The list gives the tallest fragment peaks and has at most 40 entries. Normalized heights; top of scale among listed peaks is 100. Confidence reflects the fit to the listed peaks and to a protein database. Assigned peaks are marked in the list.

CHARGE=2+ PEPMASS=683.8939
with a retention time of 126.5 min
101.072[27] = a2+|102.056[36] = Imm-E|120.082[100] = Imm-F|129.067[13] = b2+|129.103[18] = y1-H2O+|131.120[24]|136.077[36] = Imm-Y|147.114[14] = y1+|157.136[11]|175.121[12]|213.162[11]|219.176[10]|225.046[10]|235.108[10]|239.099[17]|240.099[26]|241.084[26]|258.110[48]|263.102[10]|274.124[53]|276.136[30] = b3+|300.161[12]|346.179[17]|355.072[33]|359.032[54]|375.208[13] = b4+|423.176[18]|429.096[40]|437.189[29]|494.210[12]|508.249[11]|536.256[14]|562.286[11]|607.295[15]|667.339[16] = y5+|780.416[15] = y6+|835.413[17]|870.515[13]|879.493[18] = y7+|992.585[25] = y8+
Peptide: GAFVLVLYDEIK
Confidence: possible, 50%
Next best: GAFVLVLYDELK (possible, 50%)
These differ only by I and L, which have the same mass.

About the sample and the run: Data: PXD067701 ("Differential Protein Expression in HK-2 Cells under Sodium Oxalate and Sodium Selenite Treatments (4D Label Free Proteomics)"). Sample origin: Homo sapiens. Conditions of this sample: strain: HK-2; material: cells. Proteins were subjected to digestion with trypsin. The spectra come from Q Exactive, and fragmentation was by HCD.